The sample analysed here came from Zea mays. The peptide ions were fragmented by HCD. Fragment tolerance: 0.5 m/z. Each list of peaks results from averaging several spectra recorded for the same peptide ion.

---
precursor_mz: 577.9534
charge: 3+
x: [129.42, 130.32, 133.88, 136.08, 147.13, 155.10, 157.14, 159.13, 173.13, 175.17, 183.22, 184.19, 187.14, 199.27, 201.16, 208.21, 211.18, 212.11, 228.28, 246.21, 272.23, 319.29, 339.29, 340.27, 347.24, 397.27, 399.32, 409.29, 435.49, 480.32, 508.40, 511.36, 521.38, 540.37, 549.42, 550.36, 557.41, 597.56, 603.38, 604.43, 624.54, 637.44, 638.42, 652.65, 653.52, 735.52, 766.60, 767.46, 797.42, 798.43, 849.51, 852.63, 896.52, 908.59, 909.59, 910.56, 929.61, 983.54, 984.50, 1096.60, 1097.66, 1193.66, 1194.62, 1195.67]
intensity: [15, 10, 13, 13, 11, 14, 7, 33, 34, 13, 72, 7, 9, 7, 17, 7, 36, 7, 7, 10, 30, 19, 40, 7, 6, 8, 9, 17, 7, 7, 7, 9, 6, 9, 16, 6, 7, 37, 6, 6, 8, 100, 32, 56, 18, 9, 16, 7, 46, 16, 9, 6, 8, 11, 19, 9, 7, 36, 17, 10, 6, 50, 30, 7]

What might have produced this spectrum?
AEPIQPLWC[Carbamidomethyl]PMHPR
Match probability: 99%

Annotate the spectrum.
y1-H2O 157.14
imm. W 159.13
a2 173.13
y1 175.17
b2-H2O 183.22
b2 201.16
y2 272.23
y5^2 319.29
y6^2 399.32
y3 409.29
a5 or y12^3 511.36
b5-H2O 521.38
y4 540.37
y9^2 597.56
y5 637.44
y5 M+1 638.42
y12^2 766.60
y6 797.42
y6 M+1 798.43
y7 983.54
y7 M+1 984.50
y8 1096.60
y8 M+1 1097.66
y9 1193.66
y9 M+1 1194.62